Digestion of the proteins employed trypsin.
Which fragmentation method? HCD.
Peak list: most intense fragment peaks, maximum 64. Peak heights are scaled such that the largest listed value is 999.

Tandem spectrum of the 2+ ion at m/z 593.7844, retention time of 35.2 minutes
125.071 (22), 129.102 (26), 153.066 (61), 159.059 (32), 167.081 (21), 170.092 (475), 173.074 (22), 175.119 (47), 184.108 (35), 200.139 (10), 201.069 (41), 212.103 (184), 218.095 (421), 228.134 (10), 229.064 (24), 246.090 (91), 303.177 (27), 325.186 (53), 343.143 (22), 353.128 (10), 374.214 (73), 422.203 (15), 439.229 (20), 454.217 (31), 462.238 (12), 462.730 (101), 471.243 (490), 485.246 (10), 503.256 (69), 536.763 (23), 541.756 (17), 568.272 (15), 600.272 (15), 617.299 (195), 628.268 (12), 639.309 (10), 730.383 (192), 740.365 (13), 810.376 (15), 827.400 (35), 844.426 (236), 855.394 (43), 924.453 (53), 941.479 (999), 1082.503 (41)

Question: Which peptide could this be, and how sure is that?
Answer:
#1 NMPNLNEAQR (99%)

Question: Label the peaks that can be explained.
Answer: 175.119 [y1+], 303.177 [y2+], 374.214 [y3+], 503.256 [y4+], 617.299 [y5+], 730.383 [y6+], 844.426 [y7+], 941.479 [y8+], 471.243 [y8++], 536.763 [y9++], 246.090 [b2+], 343.143 [b3+], 485.246 [y4-H2O+], 600.272 [y5-NH3+], 827.400 [y7-NH3+], 924.453 [y8-NH3+], 462.238 [y8-H2O++], 462.730 [y8-NH3++], 229.064 [b2-NH3+], 218.095 [a2+], 184.108 [int PN-CO], 200.139 [int NL-CO], 212.103 [int PN], 228.134 [int NL], 325.186 [int PNL], 439.229 [int PNLN], 568.272 [int PNLNE], 639.309 [int PNLNEA]

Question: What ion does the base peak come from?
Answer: Peak m/z 941.479 -> y8+: the last 8 residues (PNLNEAQR), charge 1+.

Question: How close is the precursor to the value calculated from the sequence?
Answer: That is an error of -1.5 ppm, since the calculated m/z is 593.7853.

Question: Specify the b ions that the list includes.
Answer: b2 and b3.